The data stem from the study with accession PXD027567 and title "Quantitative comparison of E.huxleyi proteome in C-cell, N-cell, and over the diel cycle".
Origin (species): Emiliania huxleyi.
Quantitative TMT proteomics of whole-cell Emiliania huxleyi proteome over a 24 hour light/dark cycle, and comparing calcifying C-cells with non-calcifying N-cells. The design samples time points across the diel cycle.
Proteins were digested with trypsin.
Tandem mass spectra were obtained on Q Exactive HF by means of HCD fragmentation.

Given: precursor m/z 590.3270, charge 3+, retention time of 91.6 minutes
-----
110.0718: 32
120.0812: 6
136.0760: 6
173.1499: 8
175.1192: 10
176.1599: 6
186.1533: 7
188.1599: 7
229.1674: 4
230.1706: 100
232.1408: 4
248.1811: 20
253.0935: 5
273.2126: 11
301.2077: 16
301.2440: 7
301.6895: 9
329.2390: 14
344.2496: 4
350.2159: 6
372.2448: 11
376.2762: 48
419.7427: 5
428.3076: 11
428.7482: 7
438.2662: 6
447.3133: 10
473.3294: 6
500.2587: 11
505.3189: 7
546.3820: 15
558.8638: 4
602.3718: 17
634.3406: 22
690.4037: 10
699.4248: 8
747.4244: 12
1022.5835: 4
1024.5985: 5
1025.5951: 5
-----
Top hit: (+229.16)-VVFDGHDAPPEK(+229.16) (99%)
Modifications: a TMT 6/10/11-plex tag on the N-terminus and a TMT 6/10/11-plex tag on K12
Elemental formula: C75[13C]8H127N17[15N]2O23
Calculated mass: 1767.9561 Da
Precursor error: +1.7 ppm
Backbone bonds with an ion: 9 of 11
Residues the ladder does not order: F3-D4, H6-D7
Peak annotations:
  110.0718 imm(H)
  120.0812 imm(F)
  230.1706 tag ion
  301.2440 a1
  301.6895 y3 2+
  329.2390 b1
  350.2159 y4 2+
  376.2762 y1
  428.3076 b2
  500.2587 b7 2+
  505.3189 y2
  602.3718 y3
  690.4037 b4
  699.4248 y4
  747.4244 b5